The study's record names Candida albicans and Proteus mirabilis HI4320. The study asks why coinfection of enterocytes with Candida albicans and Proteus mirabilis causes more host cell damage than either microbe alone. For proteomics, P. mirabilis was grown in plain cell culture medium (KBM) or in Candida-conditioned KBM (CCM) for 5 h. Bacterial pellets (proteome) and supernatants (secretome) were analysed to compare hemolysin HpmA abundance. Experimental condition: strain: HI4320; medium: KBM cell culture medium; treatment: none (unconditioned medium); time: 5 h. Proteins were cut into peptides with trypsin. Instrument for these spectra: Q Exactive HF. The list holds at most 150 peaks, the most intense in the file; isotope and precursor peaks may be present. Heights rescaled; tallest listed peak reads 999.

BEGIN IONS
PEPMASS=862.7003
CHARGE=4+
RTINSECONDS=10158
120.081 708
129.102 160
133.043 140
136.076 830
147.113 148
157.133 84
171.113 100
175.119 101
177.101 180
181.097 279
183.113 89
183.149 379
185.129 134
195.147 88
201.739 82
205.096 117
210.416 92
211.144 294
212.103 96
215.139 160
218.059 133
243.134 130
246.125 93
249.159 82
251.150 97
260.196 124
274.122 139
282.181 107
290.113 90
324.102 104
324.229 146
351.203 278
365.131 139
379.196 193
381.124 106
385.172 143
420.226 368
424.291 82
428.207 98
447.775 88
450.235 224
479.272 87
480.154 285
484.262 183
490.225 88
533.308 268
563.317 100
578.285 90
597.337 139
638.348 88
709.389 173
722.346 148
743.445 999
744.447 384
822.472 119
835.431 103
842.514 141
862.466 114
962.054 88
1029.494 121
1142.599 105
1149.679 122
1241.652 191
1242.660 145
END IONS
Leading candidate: LEQGPIALYC(+57.02)GFDPTADSLHLGHLVPLLC(+57.02)LK (fairly high, 90%)
Monoisotopic mass: 3446.7731 Da
Error: -0.3 ppm
Explained intensity: 69%
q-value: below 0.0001
Source protein: Tyrosine--tRNA ligase (tyrS, B4EWL6)
Residues: 33-63
Marked peaks:
immonium F: 120.081
y1-H2O: 129.102
immonium C(cam): 133.043
immonium Y: 136.076
y1: 147.113
internal-IA-CO: 157.133
internal-LG: 171.113
internal-GF-CO: 177.101
internal-PI-CO: 183.149
internal-IA: 185.129
internal-GF: 205.096
internal-PI: 211.144
a2: 215.139
internal-C(+57.02)G: 218.059
b2: 243.134
internal-LC(+57.02)-CO: 246.125
internal-LH: 251.150
y2: 260.196
internal-LC(+57.02): 274.122
internal-PIA: 282.181
internal-YC(+57.02): 324.102
internal-PLL: 324.229
internal-YC(+57.02)G: 381.124
internal-DPTA: 385.172
y3: 420.226
b4: 428.207
internal-C(+57.02)GFD: 480.154
y4: 533.308
internal-PLLC(+57.02)L: 597.337
b6: 638.348
b7: 709.389
y6: 743.445
y6 iso1: 744.447
b8: 822.472
y7: 842.514
y10: 1149.679